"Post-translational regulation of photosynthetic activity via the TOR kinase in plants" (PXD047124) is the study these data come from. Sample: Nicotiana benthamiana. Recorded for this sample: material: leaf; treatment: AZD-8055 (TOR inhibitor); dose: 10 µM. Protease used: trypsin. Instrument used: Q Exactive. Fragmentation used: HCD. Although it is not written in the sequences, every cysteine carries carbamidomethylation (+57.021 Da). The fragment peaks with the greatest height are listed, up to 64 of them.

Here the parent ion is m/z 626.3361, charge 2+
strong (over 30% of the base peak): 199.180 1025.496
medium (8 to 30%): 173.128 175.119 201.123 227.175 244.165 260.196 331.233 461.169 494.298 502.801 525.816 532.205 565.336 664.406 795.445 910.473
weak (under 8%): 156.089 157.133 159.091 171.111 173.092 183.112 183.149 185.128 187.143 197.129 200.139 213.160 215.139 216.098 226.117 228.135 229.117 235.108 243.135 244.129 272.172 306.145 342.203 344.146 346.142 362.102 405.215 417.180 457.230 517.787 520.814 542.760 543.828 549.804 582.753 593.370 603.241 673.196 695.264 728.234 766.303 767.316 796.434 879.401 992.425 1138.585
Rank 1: LIDDMVAYALK (confidence 0.99)
PTMs: none | Elemental formula: C57H94N12O17S | Calculated monoisotopic mass: 1250.6581 Da | Precursor mass error: -0.3 ppm | Bond coverage: 9 of 10 | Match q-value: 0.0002 | Observed mass: 1250.658 Da | Order taken from the database: L10-K11
Peak labels: 260.196 (y2); 331.233 (y3); 494.298 (y4); 565.336 (y5); 664.406 (y6); 795.445 (y7); 910.473 (y8); 1025.496 (y9); 1138.585 (y10); 227.175 (b2); 342.203 (b3); 457.230 (b4); 199.180 (a2); 157.133 (internal AL-28); 171.111 (internal VA); 185.128 (internal AL); 201.123 (internal ID-28); 229.117 (internal ID); 235.108 (internal AY); 306.145 (internal AYA); 344.146 (internal IDD); 346.142 (internal DMV); 362.102 (internal DDM); 405.215 (internal VAYA); 417.180 (internal DMVA); 461.169 (internal DDMV)